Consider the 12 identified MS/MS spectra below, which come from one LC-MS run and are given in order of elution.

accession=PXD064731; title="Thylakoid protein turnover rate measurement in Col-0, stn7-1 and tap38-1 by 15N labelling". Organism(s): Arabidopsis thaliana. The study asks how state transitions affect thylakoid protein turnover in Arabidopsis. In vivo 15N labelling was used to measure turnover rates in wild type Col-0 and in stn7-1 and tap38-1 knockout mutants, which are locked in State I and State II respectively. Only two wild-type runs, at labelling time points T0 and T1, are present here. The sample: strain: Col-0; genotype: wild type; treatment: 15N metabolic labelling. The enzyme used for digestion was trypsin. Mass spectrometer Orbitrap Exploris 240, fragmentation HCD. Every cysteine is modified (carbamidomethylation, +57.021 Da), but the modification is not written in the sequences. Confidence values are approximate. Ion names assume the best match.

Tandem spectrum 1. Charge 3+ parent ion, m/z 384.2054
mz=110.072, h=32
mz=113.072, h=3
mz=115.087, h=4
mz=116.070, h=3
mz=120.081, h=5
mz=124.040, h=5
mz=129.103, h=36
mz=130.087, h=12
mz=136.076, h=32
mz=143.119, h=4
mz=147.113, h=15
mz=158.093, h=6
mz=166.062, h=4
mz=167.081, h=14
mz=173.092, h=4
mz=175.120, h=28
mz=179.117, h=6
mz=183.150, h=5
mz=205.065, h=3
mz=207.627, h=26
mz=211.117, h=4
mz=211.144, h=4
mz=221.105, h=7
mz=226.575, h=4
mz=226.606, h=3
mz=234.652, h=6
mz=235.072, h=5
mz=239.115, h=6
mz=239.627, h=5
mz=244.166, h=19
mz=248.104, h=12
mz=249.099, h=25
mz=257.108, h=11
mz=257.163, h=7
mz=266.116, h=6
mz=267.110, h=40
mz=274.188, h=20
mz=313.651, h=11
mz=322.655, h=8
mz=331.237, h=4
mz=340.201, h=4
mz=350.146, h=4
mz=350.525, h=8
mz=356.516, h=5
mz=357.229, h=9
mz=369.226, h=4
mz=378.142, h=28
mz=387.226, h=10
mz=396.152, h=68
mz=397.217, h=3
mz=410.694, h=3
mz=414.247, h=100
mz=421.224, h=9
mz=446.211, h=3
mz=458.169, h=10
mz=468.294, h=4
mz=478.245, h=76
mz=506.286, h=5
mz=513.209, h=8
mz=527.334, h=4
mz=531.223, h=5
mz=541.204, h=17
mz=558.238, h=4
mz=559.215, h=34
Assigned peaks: 147.11 = y1+; 331.24 = y3+; 468.29 = y4+; 234.65 = y4++; 350.53 = y9+++; 239.12 = b2+; 410.69 = b7++; 446.21 = b8++; 129.10 = y1-H2O+; 130.09 = y1-NH3+; 221.11 = b2-H2O+; 211.12 = a2+; 110.07 = immonium H
What it could be:
1) THAEMLHALK [0.90]
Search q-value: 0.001
Observed mass: 1149.594 Da

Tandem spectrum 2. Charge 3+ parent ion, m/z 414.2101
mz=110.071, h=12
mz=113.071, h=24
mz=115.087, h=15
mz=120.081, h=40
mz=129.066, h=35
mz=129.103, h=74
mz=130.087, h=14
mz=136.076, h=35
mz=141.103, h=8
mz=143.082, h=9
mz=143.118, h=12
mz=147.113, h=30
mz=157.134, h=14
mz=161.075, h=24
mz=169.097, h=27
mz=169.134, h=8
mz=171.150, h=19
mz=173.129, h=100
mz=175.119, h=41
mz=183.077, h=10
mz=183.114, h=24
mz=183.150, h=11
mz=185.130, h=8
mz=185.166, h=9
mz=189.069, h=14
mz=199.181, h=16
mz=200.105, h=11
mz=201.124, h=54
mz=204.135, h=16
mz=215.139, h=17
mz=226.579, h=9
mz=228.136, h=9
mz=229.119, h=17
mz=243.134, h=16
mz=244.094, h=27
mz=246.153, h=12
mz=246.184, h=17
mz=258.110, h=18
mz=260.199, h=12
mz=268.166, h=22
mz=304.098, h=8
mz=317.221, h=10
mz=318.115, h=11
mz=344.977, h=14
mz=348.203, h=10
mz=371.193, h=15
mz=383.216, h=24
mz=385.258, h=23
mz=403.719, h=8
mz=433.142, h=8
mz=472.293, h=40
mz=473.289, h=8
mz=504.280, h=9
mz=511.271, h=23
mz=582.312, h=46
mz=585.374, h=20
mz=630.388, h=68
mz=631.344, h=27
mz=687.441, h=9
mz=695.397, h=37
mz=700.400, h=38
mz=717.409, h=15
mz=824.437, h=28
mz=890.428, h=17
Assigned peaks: 175.12 = y1+; 246.15 = y2+; 383.22 = y3+; 511.27 = y4+; 582.31 = y5+; 695.40 = y6+; 348.20 = y6++; 824.44 = y7+; 229.12 = b2+; 403.72 = y7-H2O++; 201.12 = a2+; 304.10 = int(DGM); 318.12 = int(GME); 433.14 = int(DGME); 110.07 = immonium H
What it could be:
1) LDGMELAQHAR [0.99]
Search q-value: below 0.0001
Observed mass: 1239.608 Da

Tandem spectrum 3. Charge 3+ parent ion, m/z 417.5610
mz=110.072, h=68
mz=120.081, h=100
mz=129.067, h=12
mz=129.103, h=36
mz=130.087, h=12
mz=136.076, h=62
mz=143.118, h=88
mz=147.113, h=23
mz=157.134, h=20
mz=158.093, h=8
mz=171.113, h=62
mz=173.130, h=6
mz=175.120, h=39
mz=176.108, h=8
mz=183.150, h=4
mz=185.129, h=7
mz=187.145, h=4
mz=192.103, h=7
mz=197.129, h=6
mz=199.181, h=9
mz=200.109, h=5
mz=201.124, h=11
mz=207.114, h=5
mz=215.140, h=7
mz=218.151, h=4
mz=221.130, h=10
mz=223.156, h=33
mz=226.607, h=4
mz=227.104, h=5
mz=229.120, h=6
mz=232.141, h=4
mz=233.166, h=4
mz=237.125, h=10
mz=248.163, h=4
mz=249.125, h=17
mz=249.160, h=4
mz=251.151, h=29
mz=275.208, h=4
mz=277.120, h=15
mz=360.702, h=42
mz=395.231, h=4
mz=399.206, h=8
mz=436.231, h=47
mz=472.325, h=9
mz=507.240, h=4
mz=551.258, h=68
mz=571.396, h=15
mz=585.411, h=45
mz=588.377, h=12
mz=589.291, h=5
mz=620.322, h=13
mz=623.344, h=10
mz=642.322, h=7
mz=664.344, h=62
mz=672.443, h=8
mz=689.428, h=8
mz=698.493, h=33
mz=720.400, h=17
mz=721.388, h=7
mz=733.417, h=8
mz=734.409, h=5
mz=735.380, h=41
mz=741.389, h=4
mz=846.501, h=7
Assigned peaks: 147.11 = y1+; 275.21 = y2+; 620.32 = y5+; 733.42 = y6+; 846.50 = y7+; 129.07 = b2+; 129.10 = y1-H2O+; 130.09 = y1-NH3+; 120.08 = immonium F
What it could be:
1) GAFELITDEKK [0.90]
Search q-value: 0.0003
Observed mass: 1249.661 Da

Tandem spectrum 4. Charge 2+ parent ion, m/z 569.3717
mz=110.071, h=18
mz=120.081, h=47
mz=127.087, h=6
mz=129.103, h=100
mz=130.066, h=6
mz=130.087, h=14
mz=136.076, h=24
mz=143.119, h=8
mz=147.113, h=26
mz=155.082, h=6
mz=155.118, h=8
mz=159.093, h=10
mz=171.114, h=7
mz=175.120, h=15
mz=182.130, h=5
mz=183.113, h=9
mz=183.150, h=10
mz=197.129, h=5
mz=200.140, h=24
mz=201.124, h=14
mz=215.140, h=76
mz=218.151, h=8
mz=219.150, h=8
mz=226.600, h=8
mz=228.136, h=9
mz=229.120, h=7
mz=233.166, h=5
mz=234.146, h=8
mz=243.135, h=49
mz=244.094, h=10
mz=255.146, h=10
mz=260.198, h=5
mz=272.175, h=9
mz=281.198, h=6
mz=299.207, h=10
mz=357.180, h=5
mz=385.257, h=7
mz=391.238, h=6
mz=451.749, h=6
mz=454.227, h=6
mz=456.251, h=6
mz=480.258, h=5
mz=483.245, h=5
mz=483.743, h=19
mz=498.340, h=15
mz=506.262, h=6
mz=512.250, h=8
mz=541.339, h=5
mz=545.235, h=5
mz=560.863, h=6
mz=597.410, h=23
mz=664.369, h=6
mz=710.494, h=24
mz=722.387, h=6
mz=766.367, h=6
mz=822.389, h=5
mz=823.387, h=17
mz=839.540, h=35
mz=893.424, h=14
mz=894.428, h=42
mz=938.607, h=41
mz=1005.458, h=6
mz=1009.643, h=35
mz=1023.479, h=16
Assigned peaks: 175.12 = y1+; 272.18 = y2+; 385.26 = y3+; 498.34 = y4+; 597.41 = y5+; 710.49 = y6+; 839.54 = y7+; 938.61 = y8+; 1009.64 = y9+; 200.14 = b2+; 299.21 = b3+; 541.34 = b5+; 255.15 = y2-NH3+; 182.13 = b2-H2O+; 183.11 = b2-NH3+; 281.20 = b3-H2O+; 560.86 = prec-NH3++
What it could be:
1) KAVELVILPR [0.99]
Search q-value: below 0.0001
Observed mass: 1136.729 Da

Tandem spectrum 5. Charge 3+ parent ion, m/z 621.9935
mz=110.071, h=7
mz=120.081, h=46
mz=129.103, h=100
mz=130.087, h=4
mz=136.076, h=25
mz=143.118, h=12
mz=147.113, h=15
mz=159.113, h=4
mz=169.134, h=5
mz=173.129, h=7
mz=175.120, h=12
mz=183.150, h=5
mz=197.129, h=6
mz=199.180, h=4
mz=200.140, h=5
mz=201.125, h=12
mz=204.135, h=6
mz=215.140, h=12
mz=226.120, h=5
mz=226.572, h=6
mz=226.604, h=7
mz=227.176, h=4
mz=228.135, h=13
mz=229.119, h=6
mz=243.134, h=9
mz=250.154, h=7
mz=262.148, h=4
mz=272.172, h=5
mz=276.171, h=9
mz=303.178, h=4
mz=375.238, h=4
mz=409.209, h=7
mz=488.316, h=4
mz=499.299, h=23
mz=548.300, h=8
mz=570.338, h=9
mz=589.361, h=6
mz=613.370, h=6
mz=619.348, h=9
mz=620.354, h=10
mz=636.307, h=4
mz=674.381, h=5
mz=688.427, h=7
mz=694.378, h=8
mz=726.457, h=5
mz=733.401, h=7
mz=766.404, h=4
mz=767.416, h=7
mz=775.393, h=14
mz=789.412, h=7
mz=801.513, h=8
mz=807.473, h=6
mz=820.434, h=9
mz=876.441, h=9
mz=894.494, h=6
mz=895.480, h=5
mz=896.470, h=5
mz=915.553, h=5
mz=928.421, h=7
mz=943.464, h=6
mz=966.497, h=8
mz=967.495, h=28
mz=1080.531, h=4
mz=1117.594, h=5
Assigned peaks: 175.12 = y1+; 262.15 = y2+; 375.24 = y3+; 488.32 = y4+; 674.38 = y6+; 789.41 = y7+; 876.44 = y8+; 1080.53 = y10+; 775.39 = y14++; 619.35 = b6-H2O+; 767.42 = b7-NH3+; 159.11 = a2+; 120.08 = immonium F
What it could be:
1) VSKPPQFGFSDDALISR [0.99]
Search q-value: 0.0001
Observed mass: 1862.959 Da

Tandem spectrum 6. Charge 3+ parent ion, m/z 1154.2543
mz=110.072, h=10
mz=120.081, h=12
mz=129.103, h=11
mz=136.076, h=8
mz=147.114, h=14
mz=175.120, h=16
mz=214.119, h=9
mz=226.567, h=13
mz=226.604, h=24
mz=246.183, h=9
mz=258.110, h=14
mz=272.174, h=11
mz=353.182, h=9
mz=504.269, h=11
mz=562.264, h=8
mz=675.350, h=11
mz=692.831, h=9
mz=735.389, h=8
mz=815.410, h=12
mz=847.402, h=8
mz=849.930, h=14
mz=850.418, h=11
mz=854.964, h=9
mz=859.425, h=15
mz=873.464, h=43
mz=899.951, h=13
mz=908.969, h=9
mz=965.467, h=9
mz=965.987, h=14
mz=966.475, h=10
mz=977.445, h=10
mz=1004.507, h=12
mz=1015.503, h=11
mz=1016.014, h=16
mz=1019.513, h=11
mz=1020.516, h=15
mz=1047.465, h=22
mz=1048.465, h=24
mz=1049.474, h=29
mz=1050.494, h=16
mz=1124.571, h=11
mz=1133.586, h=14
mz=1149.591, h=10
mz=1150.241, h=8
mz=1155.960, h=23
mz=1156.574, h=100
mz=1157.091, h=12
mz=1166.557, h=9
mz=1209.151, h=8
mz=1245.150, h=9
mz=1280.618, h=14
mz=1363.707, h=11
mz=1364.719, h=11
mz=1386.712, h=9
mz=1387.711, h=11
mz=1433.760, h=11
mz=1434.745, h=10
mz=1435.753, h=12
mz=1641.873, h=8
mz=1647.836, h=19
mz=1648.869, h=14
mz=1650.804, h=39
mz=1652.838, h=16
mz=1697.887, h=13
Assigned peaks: 175.12 = y1+; 272.17 = y2+; 735.39 = y6+; 1019.51 = y9+; 1433.76 = y13+; 873.46 = y17++; 1652.84 = y32++; 1047.47 = b9+; 1363.71 = b27++; 815.41 = y16-NH3++; 692.83 = b13-NH3++; 1156.57 = b23-NH3++; 214.12 = int(VGG); 110.07 = immonium H; 136.08 = immonium Y; 1048.47 = b9+ M+1; 1049.47 = b9+ M+2
What it could be:
1) RSAEYMTHAPLGSLNSVGGVATEINAVNYVSPR [0.90]
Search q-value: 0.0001
Observed mass: 3459.741 Da

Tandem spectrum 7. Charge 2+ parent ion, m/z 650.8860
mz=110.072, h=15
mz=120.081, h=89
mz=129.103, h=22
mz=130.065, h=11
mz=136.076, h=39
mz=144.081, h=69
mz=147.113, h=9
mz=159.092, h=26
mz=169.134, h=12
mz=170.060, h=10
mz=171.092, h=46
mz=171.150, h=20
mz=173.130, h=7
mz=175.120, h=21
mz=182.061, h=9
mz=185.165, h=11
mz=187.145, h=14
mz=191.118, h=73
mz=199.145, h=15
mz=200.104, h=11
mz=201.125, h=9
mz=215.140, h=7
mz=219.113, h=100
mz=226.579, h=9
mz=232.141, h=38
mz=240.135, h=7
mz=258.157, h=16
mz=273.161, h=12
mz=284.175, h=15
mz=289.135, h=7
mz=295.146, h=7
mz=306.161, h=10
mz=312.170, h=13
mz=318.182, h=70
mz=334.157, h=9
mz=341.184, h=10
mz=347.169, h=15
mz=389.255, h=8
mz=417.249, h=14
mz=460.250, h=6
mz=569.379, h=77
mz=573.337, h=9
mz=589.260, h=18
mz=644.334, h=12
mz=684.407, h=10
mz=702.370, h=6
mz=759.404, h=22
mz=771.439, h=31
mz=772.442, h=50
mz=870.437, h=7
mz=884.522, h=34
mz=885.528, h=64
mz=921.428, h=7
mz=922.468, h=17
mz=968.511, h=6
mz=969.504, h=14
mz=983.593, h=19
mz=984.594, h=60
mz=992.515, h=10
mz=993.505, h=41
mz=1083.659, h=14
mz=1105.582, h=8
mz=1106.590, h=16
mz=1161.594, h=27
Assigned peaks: 175.12 = y1+; 569.38 = y5+; 684.41 = y6+; 771.44 = y7+; 884.52 = y8+; 983.59 = y9+; 219.11 = b2+; 318.18 = b3+; 417.25 = b4+; 191.12 = a2+; 389.26 = a4+; 120.08 = immonium F
What it could be:
1) AFVVISDPIIAR [0.99]
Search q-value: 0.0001
Observed mass: 1299.757 Da

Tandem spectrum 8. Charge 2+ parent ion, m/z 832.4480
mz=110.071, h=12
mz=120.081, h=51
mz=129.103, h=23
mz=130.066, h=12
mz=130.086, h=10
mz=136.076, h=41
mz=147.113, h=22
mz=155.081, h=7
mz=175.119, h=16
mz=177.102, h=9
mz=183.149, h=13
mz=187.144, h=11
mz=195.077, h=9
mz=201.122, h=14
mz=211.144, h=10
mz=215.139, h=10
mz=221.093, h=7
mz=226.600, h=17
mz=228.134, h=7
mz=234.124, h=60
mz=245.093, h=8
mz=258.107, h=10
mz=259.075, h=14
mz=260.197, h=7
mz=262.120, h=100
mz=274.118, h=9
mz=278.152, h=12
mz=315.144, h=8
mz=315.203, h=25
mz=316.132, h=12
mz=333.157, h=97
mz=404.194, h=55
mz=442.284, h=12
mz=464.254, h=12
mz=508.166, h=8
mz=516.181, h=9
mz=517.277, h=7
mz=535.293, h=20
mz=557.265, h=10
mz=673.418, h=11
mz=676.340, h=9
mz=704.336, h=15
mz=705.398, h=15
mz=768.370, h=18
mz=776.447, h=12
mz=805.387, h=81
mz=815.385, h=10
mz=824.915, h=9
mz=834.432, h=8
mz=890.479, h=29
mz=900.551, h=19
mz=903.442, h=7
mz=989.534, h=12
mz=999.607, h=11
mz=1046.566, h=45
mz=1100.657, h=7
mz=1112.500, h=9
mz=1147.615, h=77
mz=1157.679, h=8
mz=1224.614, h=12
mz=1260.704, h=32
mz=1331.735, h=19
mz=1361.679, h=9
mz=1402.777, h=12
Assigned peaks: 147.11 = y1+; 278.15 = y2+; 464.25 = y4+; 535.29 = y5+; 705.40 = y7+; 890.48 = y9+; 1046.57 = y11+; 1147.62 = y12+; 1260.70 = y13+; 1331.74 = y14+; 1402.78 = y15+; 262.12 = b2+; 333.16 = b3+; 404.19 = b4+; 517.28 = b5+; 129.10 = y1-H2O+; 130.09 = y1-NH3+; 245.09 = b2-NH3+; 315.14 = b3-H2O+; 316.13 = b3-NH3+; 234.12 = a2+; 187.14 = int(IT-CO); 215.14 = int(IT); 120.08 = immonium F
What it could be:
1) NFAAITGVNAGIASVMK [0.99]
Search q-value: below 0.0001
Observed mass: 1662.881 Da

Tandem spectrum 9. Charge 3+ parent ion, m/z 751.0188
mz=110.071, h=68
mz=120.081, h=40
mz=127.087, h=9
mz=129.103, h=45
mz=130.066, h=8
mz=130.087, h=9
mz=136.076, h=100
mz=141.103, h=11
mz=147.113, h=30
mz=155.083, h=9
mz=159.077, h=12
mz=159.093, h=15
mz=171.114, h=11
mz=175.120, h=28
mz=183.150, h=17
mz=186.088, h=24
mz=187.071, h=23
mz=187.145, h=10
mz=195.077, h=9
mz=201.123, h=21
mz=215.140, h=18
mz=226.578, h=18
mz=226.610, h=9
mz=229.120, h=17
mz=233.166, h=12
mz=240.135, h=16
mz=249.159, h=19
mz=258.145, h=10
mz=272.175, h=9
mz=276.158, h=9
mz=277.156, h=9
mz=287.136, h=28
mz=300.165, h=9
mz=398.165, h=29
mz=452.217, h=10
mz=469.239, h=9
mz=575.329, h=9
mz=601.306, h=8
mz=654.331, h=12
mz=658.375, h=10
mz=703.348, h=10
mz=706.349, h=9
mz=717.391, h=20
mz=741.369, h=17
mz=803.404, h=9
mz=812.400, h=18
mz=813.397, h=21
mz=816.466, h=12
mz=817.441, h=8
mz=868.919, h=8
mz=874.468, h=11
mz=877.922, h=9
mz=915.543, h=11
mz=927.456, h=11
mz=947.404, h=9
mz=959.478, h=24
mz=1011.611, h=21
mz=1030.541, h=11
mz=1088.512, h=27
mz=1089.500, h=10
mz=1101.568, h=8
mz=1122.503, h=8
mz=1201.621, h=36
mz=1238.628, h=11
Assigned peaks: 175.12 = y1+; 654.33 = y6+; 741.37 = y7+; 812.40 = y8+; 959.48 = y9+; 1088.51 = y10+; 1201.62 = y11+; 601.31 = y11++; 703.35 = y13++; 813.40 = y15++; 877.92 = y16++; 927.46 = y17++; 398.17 = b4+; 287.14 = y2-NH3+; 868.92 = y16-H2O++; 195.08 = b2-H2O+; 159.08 = int(TG); 186.09 = int(GQ); 187.07 = int(EG); 201.12 = int(VE-CO); 229.12 = int(VE); 110.07 = immonium H; 120.08 = immonium F; 136.08 = immonium Y
What it could be:
1) (pyro)-QTGQVEGYGFIEFASHAAAER [0.99]
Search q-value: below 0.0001
Observed mass: 2250.035 Da

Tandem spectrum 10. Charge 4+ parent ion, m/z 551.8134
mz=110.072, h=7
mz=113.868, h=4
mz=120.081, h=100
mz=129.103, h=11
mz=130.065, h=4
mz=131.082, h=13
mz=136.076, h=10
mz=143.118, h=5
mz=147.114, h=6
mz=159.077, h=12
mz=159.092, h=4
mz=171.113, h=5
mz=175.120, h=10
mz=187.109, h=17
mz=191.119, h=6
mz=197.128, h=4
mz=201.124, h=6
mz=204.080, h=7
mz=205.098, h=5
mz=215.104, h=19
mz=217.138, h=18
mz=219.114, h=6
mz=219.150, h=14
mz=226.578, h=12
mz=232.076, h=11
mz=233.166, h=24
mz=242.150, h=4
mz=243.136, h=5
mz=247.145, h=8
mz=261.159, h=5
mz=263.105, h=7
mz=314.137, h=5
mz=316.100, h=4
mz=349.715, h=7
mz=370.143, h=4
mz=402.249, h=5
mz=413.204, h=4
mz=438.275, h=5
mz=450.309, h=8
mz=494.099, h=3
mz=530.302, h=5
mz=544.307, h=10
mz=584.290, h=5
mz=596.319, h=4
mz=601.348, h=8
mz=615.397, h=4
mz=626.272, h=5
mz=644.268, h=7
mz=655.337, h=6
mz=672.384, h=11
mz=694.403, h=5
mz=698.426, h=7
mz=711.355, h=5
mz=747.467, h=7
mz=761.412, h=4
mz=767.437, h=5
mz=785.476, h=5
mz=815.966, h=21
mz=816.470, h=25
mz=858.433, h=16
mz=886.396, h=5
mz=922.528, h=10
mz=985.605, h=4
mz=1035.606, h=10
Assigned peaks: 175.12 = y1+; 402.25 = y4+; 530.30 = y5+; 601.35 = y6+; 672.38 = y7+; 785.48 = y8+; 922.53 = y9+; 1035.61 = y10+; 767.44 = y14++; 815.97 = y15++; 544.31 = y15+++; 261.16 = b2+; 233.17 = a2+; 596.32 = int(PFTHI); 110.07 = immonium H; 120.08 = immonium F; 816.47 = y15++ M+1
What it could be:
1) LFDVVPFTHILHLAAQAGVR [0.99]
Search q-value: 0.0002
Observed mass: 2203.224 Da

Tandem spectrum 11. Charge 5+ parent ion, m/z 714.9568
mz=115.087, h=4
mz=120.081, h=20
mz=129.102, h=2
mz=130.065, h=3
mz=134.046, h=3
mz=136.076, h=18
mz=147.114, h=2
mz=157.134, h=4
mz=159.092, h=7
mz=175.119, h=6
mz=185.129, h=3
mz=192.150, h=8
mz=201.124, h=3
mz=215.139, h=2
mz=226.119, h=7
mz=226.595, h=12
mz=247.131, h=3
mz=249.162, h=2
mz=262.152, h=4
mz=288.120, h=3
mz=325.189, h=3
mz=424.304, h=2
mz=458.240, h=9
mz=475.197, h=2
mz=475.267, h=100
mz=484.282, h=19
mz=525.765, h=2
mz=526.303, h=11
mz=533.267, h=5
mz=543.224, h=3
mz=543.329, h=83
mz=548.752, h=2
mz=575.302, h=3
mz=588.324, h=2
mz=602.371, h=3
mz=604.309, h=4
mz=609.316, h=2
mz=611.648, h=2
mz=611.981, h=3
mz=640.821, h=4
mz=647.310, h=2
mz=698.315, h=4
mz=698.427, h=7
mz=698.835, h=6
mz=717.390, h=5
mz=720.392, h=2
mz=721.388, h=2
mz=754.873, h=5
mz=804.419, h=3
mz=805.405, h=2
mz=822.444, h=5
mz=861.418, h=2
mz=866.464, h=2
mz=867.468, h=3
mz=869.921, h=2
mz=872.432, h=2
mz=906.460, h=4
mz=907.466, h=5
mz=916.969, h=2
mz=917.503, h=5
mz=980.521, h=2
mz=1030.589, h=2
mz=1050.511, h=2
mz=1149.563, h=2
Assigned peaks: 175.12 = y1+; 588.32 = y4+; 822.44 = y6+; 1050.51 = y8+; 525.77 = y8++; 575.30 = y9++; 640.82 = y10++; 754.87 = y12++; 804.42 = y13++; 916.97 = y15++; 611.65 = y15+++; 185.13 = b2+; 647.31 = b6+; 869.92 = b15++; 805.41 = y6-NH3+; 861.42 = b15-NH3++; 157.13 = a2+; 325.19 = int(VPQ); 120.08 = immonium F; 136.08 = immonium Y; 159.09 = immonium W; 611.98 = y15+++ M+1
What it could be:
1) LAEEFGPEWAMQHLVPQVLDMVNNPHYLHR [0.90]
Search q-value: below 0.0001
Observed mass: 3569.748 Da

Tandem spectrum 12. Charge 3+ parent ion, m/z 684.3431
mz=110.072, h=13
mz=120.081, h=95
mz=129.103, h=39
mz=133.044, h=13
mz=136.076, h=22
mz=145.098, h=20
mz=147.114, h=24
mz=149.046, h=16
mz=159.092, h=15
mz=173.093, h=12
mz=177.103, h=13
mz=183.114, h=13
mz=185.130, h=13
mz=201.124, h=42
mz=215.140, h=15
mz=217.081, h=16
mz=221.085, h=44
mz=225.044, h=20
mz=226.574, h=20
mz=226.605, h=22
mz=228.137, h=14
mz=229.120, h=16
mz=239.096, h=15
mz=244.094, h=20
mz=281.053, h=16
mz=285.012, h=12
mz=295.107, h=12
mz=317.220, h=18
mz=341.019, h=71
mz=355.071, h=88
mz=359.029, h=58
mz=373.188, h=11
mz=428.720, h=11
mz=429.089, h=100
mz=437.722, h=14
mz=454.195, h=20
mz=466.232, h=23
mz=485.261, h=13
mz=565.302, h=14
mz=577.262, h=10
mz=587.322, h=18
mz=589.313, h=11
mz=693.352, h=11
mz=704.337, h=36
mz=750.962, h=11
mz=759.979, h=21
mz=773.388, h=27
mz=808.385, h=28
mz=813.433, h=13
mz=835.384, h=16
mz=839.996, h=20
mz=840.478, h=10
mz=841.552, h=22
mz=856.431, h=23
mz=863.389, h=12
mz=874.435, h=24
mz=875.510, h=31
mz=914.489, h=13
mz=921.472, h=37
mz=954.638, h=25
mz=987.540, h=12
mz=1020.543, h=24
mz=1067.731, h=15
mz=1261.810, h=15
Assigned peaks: 147.11 = y1+; 466.23 = y4+; 565.30 = y5+; 808.39 = y7+; 921.47 = y8+; 1020.54 = y9+; 229.12 = b2+; 129.10 = y1-H2O+; 454.20 = b5-H2O+; 201.12 = a2+; 228.14 = int(VAG); 244.09 = int(AGD); 120.08 = immonium F
What it could be:
1) EVAGDMITDVVLDQVFGDK [0.90]
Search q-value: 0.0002
Observed mass: 2050.007 Da